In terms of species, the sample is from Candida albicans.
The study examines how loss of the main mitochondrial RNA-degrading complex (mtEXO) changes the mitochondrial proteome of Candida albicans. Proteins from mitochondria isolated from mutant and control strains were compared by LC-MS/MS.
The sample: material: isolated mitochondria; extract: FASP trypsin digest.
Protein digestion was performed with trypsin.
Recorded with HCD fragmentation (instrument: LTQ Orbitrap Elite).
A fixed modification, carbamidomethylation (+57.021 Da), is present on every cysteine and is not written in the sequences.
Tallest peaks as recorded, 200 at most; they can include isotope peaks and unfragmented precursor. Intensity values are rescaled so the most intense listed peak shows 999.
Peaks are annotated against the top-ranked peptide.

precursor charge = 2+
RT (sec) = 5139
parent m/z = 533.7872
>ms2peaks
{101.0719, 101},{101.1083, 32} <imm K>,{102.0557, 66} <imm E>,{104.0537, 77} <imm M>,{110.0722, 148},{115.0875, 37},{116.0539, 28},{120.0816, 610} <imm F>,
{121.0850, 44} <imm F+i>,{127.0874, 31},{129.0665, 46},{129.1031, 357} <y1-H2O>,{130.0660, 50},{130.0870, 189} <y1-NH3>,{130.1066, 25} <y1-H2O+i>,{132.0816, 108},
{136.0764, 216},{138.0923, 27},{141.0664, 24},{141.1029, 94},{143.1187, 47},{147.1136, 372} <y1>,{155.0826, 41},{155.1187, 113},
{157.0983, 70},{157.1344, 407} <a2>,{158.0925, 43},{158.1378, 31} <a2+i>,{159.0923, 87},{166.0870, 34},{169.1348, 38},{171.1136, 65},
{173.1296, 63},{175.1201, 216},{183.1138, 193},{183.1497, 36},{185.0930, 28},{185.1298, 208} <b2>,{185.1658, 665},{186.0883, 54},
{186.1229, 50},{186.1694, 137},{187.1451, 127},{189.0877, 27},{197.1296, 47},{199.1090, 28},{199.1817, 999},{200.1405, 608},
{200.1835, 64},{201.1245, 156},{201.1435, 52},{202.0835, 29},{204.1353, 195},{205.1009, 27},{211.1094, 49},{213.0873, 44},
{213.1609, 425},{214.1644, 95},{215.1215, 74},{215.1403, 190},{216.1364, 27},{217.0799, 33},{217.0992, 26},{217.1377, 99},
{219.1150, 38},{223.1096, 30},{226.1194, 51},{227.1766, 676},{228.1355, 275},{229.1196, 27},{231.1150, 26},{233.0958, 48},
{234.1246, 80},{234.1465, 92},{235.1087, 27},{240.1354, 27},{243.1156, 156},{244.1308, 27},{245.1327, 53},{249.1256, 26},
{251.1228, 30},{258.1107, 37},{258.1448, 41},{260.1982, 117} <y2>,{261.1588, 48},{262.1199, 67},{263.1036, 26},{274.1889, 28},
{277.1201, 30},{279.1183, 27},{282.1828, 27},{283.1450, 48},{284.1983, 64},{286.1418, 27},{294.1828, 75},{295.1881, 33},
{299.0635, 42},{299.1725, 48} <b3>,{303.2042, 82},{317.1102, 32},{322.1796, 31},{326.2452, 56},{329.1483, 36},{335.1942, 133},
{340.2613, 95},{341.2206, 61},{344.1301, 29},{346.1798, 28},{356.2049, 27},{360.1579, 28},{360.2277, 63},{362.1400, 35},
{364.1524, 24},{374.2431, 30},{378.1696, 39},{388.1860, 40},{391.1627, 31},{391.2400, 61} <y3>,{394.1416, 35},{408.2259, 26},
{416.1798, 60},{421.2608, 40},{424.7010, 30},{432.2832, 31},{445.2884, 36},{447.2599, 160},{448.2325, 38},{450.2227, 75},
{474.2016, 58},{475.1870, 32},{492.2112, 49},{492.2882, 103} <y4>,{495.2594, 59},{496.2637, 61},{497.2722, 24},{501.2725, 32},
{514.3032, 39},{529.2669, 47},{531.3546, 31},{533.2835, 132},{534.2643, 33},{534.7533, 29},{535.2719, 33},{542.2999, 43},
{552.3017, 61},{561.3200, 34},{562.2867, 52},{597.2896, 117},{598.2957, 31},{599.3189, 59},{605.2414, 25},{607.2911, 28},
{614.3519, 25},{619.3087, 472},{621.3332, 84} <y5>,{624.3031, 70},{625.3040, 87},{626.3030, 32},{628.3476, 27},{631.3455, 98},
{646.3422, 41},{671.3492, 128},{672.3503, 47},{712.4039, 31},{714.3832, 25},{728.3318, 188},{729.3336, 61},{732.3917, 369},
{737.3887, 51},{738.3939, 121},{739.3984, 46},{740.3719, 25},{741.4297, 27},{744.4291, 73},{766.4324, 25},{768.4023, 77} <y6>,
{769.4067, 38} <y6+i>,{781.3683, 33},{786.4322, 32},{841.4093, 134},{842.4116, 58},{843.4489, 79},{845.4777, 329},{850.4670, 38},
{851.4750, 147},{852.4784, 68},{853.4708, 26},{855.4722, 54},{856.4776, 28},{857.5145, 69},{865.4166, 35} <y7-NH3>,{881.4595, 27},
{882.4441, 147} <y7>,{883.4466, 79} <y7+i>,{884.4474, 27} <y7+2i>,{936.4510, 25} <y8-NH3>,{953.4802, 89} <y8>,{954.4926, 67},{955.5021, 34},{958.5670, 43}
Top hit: LANFETMIK - very high, 99%
PTMs: none | Precursor error: +6.5 ppm | Matched intensity: 19% | Cleavages seen: 8 of 8 | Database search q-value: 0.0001 | Source protein: Slk19p (KER1, Q5ADT0) | Residues: 374-382 | Protein's organism: Candida albicans | Precursor neutral mass: 1065.560 Da | Order not shown by the fragments: none